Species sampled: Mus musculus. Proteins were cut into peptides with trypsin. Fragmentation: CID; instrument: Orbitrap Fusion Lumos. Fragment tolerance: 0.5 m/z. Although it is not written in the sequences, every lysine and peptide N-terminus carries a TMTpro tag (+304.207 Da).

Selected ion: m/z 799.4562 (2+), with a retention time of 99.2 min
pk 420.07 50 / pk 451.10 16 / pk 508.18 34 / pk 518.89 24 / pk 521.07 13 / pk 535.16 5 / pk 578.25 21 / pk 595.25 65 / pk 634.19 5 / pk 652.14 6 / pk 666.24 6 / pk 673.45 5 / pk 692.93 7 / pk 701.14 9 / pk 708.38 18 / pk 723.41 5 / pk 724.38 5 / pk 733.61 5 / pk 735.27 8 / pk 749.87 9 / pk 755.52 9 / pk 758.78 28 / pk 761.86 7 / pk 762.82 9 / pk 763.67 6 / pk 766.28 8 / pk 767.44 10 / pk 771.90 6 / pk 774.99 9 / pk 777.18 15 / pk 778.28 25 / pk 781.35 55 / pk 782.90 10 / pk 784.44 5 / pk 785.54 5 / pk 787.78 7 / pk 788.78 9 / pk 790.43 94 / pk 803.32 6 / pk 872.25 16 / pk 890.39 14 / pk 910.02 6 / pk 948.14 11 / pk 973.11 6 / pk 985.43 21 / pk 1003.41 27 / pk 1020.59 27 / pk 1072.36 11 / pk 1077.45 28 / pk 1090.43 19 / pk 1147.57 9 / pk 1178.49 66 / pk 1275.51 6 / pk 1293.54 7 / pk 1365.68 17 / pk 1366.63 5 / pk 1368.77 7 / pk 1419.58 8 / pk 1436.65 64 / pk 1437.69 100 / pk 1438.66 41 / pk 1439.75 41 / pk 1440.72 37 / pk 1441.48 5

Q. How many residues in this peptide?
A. The peptide is 10 residues long.

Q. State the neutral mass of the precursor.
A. 1596.898 Da, which is the difference m/z − 1.00728 multiplied by 2.

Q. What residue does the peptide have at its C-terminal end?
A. K = lysine.

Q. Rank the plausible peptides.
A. {"DTGPQSLSGK": "high"}

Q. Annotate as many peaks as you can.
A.
m/z 790.43: parent-H2O^2
m/z 1178.49: y9
m/z 595.25: y3
m/z 420.07: b1
m/z 508.18: y2
m/z 1077.45: y8
m/z 1003.41: b7
m/z 1020.59: y7
m/z 778.28: y5-NH3
m/z 578.25: b3 or y3-NH3
m/z 985.43: b7-H2O
m/z 1090.43: b8
m/z 708.38: y4
m/z 451.10: y1
m/z 872.25: b6-H2O
m/z 890.39: b6
m/z 521.07: b2
m/z 1072.36: b8-H2O
m/z 1147.57: b9
m/z 803.32: b5

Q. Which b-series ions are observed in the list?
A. b1, b2, b5, b6, b7, b8 and b9.

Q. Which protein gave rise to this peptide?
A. General transcription factor IIF subunit 1 (Gtf2f1, Q3THK3), residues 426 to 435.